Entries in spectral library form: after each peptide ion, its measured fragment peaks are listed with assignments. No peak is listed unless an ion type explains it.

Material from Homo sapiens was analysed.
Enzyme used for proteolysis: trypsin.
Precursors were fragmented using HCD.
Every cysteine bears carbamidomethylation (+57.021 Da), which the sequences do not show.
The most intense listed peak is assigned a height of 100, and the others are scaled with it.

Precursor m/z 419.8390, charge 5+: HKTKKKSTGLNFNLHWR
pico 110.072 intens. 100 "immonium H"
pico 120.081 intens. 65 "immonium F"
pico 175.119 intens. 42 "y1"
pico 234.124 intens. 28 "internal NF-CO"
pico 249.632 intens. 27 "y3 2+"
pico 262.119 intens. 26 "internal NF"
pico 266.161 intens. 22 "b2"
pico 306.173 intens. 16 "y4 2+"
pico 361.196 intens. 59 "y2"
pico 363.196 intens. 26 "y5 2+"
pico 370.564 intens. 25 "b10 3+"
pico 408.578 intens. 13 "b11 3+"
pico 436.728 intens. 40 "y6 2+"
pico 485.238 intens. 26 "y7-NH3 2+"
pico 493.751 intens. 51 "y7 2+"
pico 498.256 intens. 77 "y3"
pico 498.801 intens. 43 "b9 2+"
pico 555.346 intens. 15 "b10 2+"
pico 555.847 intens. 17 "b10 2+ M+1"
pico 611.341 intens. 41 "y4"
pico 725.385 intens. 51 "y5"
Certainty: 98%

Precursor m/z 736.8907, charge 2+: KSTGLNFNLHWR
pico 175.119 intens. 36 "y1"
pico 198.123 intens. 18 "b2-H2O"
pico 216.134 intens. 17 "b2"
pico 361.198 intens. 60 "y2"
pico 487.287 intens. 20 "b5"
pico 498.256 intens. 53 "y3"
pico 578.801 intens. 11 "y9 2+"
pico 584.300 intens. 11 "b6-NH3"
pico 611.341 intens. 28 "y4"
pico 620.318 intens. 14 "y10-H2O 2+"
pico 629.326 intens. 34 "y10 2+"
pico 664.336 intens. 11 "y11-NH3 2+"
pico 672.844 intens. 34 "y11 2+"
pico 725.383 intens. 47 "y5"
pico 727.884 intens. 38 "precursor-H2O 2+"
pico 728.380 intens. 71 "precursor-NH3 2+"
pico 872.450 intens. 59 "y6"
pico 969.471 intens. 11 "y7-NH3"
pico 986.493 intens. 100 "y7"
pico 1099.583 intens. 22 "y8"
pico 1112.586 intens. 17 "b10"
pico 1156.598 intens. 61 "y9"
pico 1257.646 intens. 59 "y10"
pico 1298.666 intens. 11 "b11"
pico 1344.679 intens. 83 "y11"
Certainty: 99%